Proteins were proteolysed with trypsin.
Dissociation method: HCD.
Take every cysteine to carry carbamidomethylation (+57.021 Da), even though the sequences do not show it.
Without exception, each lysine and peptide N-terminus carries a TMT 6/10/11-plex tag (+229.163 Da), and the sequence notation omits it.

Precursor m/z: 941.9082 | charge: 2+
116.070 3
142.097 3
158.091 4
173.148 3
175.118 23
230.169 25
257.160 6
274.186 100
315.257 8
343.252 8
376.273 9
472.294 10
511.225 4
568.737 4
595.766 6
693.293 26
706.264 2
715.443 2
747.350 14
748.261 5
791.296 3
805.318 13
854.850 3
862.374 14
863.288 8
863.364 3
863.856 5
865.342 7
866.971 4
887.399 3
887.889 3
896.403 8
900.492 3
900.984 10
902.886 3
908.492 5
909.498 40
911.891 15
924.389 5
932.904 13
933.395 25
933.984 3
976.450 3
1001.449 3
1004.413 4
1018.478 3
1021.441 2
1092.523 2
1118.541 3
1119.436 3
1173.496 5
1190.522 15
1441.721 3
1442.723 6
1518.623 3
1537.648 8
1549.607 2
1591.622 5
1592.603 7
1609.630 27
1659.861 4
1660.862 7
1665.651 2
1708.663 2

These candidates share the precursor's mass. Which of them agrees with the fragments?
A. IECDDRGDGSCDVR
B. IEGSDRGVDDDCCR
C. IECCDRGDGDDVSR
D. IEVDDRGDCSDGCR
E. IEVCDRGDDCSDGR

(A)
Count the b and y ions that match: 18 for A, 5 for B, 6 for C, 5 for D and 5 for E.

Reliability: confident
Ion assignments: 158.091 y1-NH3, 175.118 y1, 230.169 tag ion, 257.160 y2-NH3, 274.186 y2, 315.257 a1, 343.252 b1, 472.294 b2, 511.225 y9²⁺, 568.737 y10²⁺, 595.766 b8²⁺, 693.293 y6, 706.264 y12²⁺, 747.350 b4, 791.296 y7-NH3, 805.318 b12²⁺, 854.850 b13²⁺, 862.374 b5, 865.342 y8, 932.904 p-H2O²⁺, 933.395 p-NH3²⁺, 1001.449 b6-NH3, 1004.413 y9-NH3, 1018.478 b6, 1021.441 y9, 1119.436 y10-NH3, 1173.496 b8-NH3, 1190.522 b8, 1591.622 b12-H2O, 1592.603 b12-NH3, 1609.630 b12